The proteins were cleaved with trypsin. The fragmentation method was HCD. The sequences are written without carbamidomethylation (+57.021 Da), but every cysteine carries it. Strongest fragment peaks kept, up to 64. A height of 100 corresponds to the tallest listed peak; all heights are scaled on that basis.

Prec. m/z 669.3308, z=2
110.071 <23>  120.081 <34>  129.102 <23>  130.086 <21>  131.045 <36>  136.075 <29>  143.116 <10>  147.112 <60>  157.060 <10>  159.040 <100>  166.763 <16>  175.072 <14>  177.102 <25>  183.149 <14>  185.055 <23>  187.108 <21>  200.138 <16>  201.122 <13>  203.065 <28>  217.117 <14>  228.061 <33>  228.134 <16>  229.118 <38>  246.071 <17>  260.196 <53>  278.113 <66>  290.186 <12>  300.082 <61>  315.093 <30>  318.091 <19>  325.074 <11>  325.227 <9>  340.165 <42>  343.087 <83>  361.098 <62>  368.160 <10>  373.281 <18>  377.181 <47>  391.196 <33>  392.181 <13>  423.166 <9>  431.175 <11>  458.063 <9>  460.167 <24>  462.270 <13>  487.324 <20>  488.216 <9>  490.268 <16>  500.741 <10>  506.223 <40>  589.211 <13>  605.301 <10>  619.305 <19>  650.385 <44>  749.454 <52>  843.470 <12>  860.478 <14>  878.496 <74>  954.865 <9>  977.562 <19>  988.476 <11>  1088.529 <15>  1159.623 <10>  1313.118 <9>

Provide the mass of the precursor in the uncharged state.
Computed: 1336.647 Da. Method: (m/z − 1.00728) × 2.

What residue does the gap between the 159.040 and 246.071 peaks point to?
Spacing 87.031 -> serine (S), residue mass 87.032.

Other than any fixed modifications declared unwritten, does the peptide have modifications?
Yes; carbamylation on the N-terminus.

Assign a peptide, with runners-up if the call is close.
(carb)-DSDVEVYNIIK
Probability: 99%
Other contenders: nothing close

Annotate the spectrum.
y1-H2O: 129.102
y1-NH3: 130.086
a1: 131.045
imm. Y: 136.075
y1: 147.112
b1: 159.040
int. SD-CO: 175.072
int. SD-H2O: 185.055
int. NI-CO: 200.138
int. VE-CO: 201.122
int. SD: 203.065
b2-H2O: 228.061
int. NI: 228.134
int. VE: 229.118
b2: 246.071
y2: 260.196
int. YN: 278.113
b3-H2O: 343.087
b3: 361.098
y3: 373.281
int. VYN: 377.181
int. YNI: 391.196
int. EVY: 392.181
int. SDVE: 431.175
b4: 460.167
y4: 487.324
int. VYNI: 490.268
int. EVYN: 506.223
b5: 589.211
y5: 650.385
y6: 749.454
y7-H2O: 860.478
y7: 878.496
y8: 977.562